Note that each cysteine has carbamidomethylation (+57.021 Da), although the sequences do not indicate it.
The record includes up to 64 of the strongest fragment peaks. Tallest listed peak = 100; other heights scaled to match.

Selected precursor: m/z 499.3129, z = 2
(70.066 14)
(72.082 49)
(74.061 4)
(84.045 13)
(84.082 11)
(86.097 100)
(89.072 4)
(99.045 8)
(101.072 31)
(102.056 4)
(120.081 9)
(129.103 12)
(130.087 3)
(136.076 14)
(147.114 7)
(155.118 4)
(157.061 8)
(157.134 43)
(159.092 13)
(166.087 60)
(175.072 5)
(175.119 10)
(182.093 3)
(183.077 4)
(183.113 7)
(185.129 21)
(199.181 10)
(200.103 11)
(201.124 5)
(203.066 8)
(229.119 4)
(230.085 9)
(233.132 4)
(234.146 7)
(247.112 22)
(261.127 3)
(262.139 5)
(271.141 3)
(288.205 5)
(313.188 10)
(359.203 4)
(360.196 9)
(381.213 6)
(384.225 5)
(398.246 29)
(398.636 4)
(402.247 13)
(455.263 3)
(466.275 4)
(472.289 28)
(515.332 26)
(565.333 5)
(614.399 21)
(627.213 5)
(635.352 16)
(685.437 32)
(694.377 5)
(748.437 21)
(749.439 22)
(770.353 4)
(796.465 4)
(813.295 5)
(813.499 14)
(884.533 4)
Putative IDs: {"LAQAVLNLR": "very high, 99%"}
Modifications: none
Elemental formula: C44H80N14O12
Calculated mass: 996.6080 Da
Precursor mass error: +3.2 ppm
Intensity explained: 48%
Cleavages seen: 8 of 8
Observed mass: 996.611 Da
Order not fixed by the main ion series: none
Assignments: immonium V = 72.082 | immonium Q-NH3 = 84.045 | immonium L/I = 86.097 | immonium Q = 101.072 | a2 = 157.134 | y1 = 175.119 | b2 = 185.129 | int. AQ = 200.103 | int. AQA = 271.141 | y2 = 288.205 | b3 = 313.188 | b4 = 384.225 | y3 = 402.247 | y4 = 515.332 | y5 = 614.399 | y6 = 685.437 | y7-NH3 = 796.465 | y7 = 813.499 | y8 = 884.533

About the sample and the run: This sample is of Homo sapiens origin. Recorded for this sample: treatment: SP1 motif DNA; method: label-free; digestion: trypsin and LysC. The proteins underwent trypsin digestion. The spectra were recorded with HCD fragmentation.